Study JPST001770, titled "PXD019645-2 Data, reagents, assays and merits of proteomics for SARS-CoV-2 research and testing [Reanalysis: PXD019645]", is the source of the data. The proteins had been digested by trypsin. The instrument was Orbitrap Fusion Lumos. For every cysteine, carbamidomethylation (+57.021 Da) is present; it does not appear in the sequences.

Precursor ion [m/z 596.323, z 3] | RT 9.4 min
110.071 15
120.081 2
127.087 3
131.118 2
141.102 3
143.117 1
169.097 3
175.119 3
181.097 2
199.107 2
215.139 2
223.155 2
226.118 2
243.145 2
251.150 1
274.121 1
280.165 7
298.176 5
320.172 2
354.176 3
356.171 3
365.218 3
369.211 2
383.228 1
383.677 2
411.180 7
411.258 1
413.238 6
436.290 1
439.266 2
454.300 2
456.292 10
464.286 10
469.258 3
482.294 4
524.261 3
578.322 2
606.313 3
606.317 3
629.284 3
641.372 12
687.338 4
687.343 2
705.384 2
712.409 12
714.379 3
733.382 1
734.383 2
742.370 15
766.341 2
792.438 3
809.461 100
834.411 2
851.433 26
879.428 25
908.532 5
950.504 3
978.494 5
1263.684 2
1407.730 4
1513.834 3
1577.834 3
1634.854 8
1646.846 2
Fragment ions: y1 +R 175.119; y4 +PLA 456.292; y6 +GQ 641.372; y7 +A 712.409; y8 +P 809.461; y9 +V 908.532; y12 +AFH 1263.684; y14 +HI 1513.834; b2 +LC 274.121; b3 +H 411.180; b4 +I 524.261; b6 +AF 742.370; b7 +H 879.428; b8 +V 978.494; y4-NH3 439.266; y8-NH3 792.438; a6 714.379; a7 851.433; a8 950.504; PA-CO internal 141.102; PA internal 169.097; HI-CO internal 223.155; QP internal 226.118; HI internal 251.150; PAGQ internal 354.176; AFH internal 356.171; HIAF internal 469.258; immonium H 110.071; immonium F 120.081
Putative peptide: LCHIAFHVPAGQPLAR
ID confidence: almost certain
Chemical formula: C81H127N25O19S
Matched intensity: 73%
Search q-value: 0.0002
Observed mass: 1785.947 Da